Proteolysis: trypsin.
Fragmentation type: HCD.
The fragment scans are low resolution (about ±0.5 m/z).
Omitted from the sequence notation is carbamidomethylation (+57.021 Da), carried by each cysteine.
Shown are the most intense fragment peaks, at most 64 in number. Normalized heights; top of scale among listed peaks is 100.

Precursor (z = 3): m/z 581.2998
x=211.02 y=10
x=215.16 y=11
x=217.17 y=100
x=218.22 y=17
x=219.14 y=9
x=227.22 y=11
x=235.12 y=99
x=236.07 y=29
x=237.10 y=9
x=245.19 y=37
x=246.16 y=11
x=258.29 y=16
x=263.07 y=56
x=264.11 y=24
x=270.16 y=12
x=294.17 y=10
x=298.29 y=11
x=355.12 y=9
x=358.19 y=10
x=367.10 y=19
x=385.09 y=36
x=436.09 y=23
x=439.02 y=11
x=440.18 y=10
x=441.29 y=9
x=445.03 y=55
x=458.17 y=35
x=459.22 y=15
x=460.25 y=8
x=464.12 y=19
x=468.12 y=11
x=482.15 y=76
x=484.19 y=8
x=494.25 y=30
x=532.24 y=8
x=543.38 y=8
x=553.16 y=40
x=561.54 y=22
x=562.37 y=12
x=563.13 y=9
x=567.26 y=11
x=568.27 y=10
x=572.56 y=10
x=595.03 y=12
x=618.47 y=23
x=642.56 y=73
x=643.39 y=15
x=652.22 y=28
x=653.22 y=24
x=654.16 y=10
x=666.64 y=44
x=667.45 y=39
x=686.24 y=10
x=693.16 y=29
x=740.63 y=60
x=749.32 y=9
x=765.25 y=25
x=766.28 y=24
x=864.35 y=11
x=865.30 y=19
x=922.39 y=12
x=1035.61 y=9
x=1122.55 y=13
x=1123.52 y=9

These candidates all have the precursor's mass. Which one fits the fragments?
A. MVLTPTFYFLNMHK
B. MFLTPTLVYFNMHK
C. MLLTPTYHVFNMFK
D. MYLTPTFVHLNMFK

Answer: C

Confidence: 99%
Identified fragments: [(294.17, "y2"), (686.24, "y5"), (922.39, "y7"), (543.38, "y8²⁺"), (642.56, "y10²⁺"), (693.16, "y11²⁺"), (749.32, "y12²⁺"), (245.19, "b2"), (358.19, "b3"), (532.24, "y13-NH3³⁺"), (227.22, "b2-H2O"), (217.17, "a2")]